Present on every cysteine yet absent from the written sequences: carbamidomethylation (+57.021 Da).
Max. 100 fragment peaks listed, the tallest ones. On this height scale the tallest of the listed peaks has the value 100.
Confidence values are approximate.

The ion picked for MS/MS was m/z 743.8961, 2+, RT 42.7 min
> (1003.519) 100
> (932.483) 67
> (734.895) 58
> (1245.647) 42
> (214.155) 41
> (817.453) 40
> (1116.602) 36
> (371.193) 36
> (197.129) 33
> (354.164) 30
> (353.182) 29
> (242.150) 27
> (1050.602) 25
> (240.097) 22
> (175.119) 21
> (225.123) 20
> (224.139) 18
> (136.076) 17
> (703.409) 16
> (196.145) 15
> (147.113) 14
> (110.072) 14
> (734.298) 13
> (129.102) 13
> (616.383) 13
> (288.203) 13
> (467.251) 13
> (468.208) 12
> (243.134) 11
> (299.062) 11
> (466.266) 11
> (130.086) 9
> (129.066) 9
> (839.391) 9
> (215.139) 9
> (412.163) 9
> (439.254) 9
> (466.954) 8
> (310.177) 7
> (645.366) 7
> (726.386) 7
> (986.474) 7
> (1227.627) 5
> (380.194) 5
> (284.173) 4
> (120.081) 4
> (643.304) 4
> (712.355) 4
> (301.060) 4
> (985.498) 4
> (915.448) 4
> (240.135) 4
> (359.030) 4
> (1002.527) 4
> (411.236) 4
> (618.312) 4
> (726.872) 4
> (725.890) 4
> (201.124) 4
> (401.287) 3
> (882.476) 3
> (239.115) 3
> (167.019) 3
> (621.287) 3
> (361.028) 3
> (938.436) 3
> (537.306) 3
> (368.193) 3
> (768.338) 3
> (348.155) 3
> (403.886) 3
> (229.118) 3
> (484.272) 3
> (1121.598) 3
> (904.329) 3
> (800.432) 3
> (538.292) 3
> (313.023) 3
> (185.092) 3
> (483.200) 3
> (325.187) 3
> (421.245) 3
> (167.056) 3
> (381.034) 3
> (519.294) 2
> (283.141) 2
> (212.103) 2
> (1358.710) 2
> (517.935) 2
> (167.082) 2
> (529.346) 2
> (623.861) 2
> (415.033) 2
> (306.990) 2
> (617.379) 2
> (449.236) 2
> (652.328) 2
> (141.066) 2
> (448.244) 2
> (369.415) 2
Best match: QLEIAN(deam)NSSQILR
Certainty: 99%
Error: -0.7 ppm
Bond coverage: 11 of 12
Protein's organism: Homo sapiens
Observed mass: 1485.778 Da
Residues whose order the peaks leave open: Q1-L2
Annotation: y1 (175.119); y2 (288.203); y3 (401.287); y4 (529.346); y5 (616.383); y6 (703.409); y7 (817.453); y8 (932.483); y9 (1003.519); y10 (1116.602); y11 (1245.647); b2 (242.150); b3 (371.193); b4 (484.272); y7-NH3 (800.432); y8-NH3 (915.448); y9-H2O (985.498); y11-H2O (1227.627); b2-H2O (224.139); b2-NH3 (225.123); b3-H2O (353.182); b3-NH3 (354.164); b4-H2O (466.266); b4-NH3 (467.251); b5-H2O (537.306); b5-NH3 (538.292); b6-H2O (652.328); a2 (214.155); parent-H2O++ (734.895); internal LE-CO (215.139); internal LE (243.134)

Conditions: The specimen is from Homo sapiens. The digestion used trypsin. MS/MS fragmentation: HCD.